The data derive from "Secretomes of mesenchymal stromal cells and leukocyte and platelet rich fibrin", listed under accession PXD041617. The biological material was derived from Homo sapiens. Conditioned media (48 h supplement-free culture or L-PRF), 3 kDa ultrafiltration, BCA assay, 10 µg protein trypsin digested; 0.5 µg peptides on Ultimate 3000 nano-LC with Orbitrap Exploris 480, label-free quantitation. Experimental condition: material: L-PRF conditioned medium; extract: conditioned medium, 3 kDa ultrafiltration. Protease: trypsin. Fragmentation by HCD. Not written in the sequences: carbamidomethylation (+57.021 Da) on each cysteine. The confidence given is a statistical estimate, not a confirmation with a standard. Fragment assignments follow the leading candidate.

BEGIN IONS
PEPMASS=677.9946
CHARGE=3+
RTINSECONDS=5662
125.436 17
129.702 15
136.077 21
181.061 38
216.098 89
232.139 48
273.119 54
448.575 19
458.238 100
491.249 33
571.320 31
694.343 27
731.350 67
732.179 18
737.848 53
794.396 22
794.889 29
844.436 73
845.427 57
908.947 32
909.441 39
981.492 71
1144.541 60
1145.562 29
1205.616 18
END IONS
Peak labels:
imm. Y: 136.077
b2: 216.098
y2: 232.139
b3: 273.119
y4: 458.238
y8^2+: 491.249
y5: 571.320
y11^2+: 694.343
y6: 731.350
y12^2+: 737.848
y13^2+: 794.396
y7: 844.436
y16^2+: 908.947
y16^2+ iso1: 909.441
y8: 981.492
y9: 1144.541
Match: SQGATLSGWYHLCLPEGR, 0.99
Modifications: only the fixed ones
Precursor mass error: -0.6 ppm
Share of listed intensity explained: 77%
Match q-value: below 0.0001
Protein match: Ficolin-3 (FCN3, O75636)
Location: 98-115
Neutral mass: 2030.962 Da